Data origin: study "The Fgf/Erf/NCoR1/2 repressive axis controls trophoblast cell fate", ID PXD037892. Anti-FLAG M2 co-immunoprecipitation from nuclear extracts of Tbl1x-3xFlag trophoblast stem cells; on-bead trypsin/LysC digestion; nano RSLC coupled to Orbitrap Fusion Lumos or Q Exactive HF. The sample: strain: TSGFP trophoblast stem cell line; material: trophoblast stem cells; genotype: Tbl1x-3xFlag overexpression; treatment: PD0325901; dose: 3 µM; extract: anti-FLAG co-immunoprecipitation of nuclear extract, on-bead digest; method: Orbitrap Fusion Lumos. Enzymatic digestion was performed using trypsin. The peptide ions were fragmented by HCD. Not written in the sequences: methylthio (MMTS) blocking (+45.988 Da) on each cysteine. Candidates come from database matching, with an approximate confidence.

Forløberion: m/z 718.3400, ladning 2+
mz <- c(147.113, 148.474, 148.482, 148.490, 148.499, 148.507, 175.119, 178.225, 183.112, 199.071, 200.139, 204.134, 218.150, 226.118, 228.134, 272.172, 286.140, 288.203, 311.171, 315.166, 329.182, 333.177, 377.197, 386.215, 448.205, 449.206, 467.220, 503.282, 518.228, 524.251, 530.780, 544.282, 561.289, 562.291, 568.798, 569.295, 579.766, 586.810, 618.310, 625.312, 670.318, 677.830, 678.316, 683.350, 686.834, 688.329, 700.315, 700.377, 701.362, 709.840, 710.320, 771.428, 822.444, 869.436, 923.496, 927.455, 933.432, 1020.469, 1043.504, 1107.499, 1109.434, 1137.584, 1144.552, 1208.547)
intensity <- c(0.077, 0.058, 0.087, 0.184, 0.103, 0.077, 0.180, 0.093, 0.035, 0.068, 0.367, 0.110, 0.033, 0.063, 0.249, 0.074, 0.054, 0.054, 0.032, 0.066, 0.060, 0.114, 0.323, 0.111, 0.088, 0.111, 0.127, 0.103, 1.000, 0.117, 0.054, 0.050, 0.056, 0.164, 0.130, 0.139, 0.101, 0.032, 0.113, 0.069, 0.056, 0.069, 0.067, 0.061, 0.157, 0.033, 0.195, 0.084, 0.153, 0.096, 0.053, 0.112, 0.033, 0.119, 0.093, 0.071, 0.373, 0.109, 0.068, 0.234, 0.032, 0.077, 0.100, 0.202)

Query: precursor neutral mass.
Take the m/z, subtract 1.00728, multiply what remains by 2, and you get 1434.665 Da.

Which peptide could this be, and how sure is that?
NLTSSPAM(+15.99)N(+0.98)GDLAK
Est. probability: 0.95

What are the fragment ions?
y(1)+	147.113
a(2)+	200.139
y(2)+	218.150
b(2)+	228.134
int. GDL	286.140
b(3)-H2O+	311.171
b(3)+	329.182
y(9)++	467.220
y(5)+	503.282
y(6)+	618.310
y(9)-CH4SO+	869.436
y(9)+	933.432
y(10)+	1020.469
y(11)-CH4SO+	1043.504
y(11)+	1107.499
y(12)-CH4SO+	1144.552
y(12)+	1208.547